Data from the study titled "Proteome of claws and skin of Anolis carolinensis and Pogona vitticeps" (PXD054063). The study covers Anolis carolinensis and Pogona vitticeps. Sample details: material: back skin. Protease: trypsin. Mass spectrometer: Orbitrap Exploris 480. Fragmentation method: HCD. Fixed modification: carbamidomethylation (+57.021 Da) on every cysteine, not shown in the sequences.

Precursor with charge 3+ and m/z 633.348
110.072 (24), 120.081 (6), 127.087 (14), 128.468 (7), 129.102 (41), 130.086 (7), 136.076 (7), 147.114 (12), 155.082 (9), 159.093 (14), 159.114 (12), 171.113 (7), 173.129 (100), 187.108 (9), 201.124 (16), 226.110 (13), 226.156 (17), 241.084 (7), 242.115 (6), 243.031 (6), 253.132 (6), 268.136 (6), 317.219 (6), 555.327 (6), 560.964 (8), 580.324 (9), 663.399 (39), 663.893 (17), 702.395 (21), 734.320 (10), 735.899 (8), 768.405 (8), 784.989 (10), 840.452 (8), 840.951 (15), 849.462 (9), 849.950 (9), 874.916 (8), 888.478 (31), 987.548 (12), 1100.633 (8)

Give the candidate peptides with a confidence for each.
SLQEDPKLVWFTHVAK (prob. 99%)

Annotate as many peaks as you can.
imm. H 110.072; imm. F 120.081; y1-H2O 129.102; y1-NH3 130.086; y1 147.114; imm. W 159.093; y3(2+) 159.114; VA internal 171.113; a2 173.129; b2 201.124; PK internal 226.156; y3 317.219; y5 555.327; y11(2+) 663.399; y6 702.395; y14-H2O(2+) 840.452; b14(2+) 840.951; y14(2+) 849.462; y7 888.478; y8 987.548; y9 1100.633

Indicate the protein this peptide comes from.
Nebulin isoform X1 (NEB, A0ABM5F1Q5, Pogona vitticeps), residues 3778 to 3793.

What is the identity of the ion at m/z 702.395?
m/z 702.395 is identified as y6, representing the last 6 residues (FTHVAK), charge 1+.

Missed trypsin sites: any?
The number of missed sites is 1: after K7.